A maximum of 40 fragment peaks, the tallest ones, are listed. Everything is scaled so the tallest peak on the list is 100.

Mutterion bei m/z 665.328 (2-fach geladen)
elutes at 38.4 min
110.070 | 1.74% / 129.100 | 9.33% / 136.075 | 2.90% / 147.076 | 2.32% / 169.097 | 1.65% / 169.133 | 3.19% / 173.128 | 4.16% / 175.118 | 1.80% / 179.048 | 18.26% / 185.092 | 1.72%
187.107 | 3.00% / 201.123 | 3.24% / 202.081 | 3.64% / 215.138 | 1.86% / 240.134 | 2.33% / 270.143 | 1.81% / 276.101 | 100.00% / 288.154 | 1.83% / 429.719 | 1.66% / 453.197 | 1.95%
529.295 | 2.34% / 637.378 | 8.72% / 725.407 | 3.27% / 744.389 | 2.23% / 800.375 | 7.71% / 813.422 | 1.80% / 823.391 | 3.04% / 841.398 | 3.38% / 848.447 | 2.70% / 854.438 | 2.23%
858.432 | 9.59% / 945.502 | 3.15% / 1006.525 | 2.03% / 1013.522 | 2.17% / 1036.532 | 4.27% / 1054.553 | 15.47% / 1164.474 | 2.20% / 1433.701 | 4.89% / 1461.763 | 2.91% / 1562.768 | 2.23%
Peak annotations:
  179.048 y1+ +C(+57.02)
  276.101 y2+ +P
  201.123 b2+ +SL
  529.295 b5+ +EKA
  744.389 b7+ +NT
  858.432 b8+ +N
  429.719 b8++
  1054.553 b10+ +PV
  841.398 b8-NH3+
  1036.532 b10-H2O+
  173.128 a2+
Sequences that fit:
1. SLEKANTNPVPC(+57.02)	0.99
Formula: C55H92N16O20S; Monoisotopic mass: 1328.6395 Da; Matched intensity: 65%; Protein match: Mitotic interactor and substrate of PLK1 (Misp, Q9D279); Residues: 172-183; Order taken from the database: S1-L2, E3-A5, N6-T7, P9-V10

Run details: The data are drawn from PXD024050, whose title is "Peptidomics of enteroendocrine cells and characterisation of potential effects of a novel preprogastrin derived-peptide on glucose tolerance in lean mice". Source organism: Mus musculus. Protease: none. Spectra from Q Exactive.